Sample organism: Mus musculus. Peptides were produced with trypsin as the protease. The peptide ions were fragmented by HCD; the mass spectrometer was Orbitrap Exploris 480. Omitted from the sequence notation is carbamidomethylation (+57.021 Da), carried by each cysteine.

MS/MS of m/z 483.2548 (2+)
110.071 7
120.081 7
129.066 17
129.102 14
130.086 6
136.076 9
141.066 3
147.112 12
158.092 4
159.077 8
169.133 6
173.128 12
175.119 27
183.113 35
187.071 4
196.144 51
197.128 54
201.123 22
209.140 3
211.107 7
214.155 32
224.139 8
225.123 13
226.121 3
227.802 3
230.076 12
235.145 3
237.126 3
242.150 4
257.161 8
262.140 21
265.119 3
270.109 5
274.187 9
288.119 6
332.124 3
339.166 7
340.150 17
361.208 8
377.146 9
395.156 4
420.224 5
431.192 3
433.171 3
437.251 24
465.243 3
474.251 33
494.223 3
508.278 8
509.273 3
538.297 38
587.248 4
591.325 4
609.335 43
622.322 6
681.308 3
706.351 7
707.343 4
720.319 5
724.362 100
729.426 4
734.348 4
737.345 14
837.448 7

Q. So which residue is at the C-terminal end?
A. R = arginine.

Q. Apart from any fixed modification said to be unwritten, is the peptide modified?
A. No modifications to list.

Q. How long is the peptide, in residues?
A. Residue count: 8.

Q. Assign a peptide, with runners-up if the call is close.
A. QIDATYVR
Conf.: very high, 99%

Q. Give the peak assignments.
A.
* 136.08 = immonium Y
* 158.09 = y1-17
* 159.08 = int. DA-28
* 175.12 = y1
* 187.07 = int. DA
* 214.16 = a2
* 224.14 = b2-18
* 225.12 = b2-17
* 237.13 = int. TY-28
* 242.15 = b2
* 257.16 = y2-17
* 265.12 = int. TY
* 270.11 = int. DAT-18
* 274.19 = y2
* 288.12 = int. DAT
* 339.17 = b3-18
* 340.15 = b3-17
* 420.22 = y3-17
* 437.25 = y3
* 474.25 = p-18^2
* 538.30 = y4
* 591.33 = y5-18
* 609.34 = y5
* 706.35 = y6-18
* 724.36 = y6
* 837.45 = y7

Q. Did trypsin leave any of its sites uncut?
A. No missed cleavages.

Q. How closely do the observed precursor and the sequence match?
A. Against the calculated m/z of 483.2562, the error is -2.8 ppm.

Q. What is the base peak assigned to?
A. The ion y6 gives the peak at m/z 724.362; it corresponds to the last 6 residues (DATYVR), charge 1+.

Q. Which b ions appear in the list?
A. b2.